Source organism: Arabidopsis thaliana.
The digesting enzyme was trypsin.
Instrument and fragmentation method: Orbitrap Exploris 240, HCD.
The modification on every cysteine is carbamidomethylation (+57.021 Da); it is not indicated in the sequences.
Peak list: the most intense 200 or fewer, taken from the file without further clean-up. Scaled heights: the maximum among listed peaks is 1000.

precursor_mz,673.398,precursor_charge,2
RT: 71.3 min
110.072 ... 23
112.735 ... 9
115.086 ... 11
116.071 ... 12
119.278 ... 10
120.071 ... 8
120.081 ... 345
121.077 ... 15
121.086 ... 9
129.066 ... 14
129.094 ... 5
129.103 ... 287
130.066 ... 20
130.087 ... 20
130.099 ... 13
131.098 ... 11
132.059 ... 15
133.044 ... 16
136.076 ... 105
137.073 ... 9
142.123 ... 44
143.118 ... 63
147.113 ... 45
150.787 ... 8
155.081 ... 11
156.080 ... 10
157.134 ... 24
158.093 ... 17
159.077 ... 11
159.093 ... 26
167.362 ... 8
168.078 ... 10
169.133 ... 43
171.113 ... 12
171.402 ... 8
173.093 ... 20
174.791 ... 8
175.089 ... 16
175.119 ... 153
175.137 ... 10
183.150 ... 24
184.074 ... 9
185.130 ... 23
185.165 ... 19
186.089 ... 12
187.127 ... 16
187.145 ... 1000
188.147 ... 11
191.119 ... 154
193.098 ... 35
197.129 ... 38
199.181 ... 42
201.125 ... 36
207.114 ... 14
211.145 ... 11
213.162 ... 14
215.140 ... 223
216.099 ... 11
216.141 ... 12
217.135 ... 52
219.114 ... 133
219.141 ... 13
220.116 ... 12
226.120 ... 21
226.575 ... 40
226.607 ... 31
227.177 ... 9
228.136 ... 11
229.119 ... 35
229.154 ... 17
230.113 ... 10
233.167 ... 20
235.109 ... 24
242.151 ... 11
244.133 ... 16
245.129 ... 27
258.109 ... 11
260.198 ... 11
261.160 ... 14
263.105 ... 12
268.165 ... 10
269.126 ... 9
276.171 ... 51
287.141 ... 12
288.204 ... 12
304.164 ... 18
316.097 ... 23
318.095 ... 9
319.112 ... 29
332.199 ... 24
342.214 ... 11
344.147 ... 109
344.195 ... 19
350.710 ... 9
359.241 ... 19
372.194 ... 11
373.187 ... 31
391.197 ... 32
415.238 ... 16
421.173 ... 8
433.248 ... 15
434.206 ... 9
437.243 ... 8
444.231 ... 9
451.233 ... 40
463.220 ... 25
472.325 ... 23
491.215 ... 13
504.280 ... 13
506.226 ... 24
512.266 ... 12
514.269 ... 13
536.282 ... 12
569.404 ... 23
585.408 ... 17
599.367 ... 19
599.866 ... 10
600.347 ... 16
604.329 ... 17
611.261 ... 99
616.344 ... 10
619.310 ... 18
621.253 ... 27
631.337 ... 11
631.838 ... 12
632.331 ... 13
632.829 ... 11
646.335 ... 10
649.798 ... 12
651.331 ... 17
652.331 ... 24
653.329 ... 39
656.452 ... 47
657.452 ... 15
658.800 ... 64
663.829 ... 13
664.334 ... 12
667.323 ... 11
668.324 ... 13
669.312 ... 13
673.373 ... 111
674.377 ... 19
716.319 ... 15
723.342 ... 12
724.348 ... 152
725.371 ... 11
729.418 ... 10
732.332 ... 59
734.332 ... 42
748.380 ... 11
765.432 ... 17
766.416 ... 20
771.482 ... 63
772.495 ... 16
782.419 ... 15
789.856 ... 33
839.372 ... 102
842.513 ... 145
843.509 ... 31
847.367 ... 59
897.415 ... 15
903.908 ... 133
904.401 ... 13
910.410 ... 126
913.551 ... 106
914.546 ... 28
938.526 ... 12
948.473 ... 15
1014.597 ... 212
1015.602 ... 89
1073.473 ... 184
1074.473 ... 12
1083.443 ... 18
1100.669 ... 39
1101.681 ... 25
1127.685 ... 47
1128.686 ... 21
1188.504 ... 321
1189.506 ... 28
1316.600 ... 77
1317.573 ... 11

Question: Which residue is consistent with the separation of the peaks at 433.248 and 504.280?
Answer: The peaks are 71.032 apart, matching alanine (A) with residue mass 71.037.

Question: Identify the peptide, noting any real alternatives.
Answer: AFITAADALLAIR
How sure: 0.99

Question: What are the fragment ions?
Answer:
  120.081 imm. F
  121.086 imm. F iso1
  158.093 y1-NH3
  175.119 y1
  191.119 a2
  219.114 b2
  220.116 b2 iso1
  258.109 int. AAD
  288.204 y2
  332.199 b3
  342.214 y3-NH3
  359.241 y3
  415.238 b4-H2O
  433.248 b4
  472.325 y4
  504.280 b5
  585.408 y5
  656.452 y6
  657.452 y6 iso1
  771.482 y7
  842.513 y8
  913.551 y9
  1014.597 y10
  1015.602 y10 iso1
  1127.685 y11
  1128.686 y11 iso1
Another precursor seems to contribute: TIIDDFKDYADLCFER, charge 3, m/z 674.32; its peaks: b2 215.140, y2 304.164, y3 451.233, y4 611.261, y5 724.348, y6 839.372, y7 910.410, b8 948.473, y8 1073.473, y9 1188.504, y10 1316.600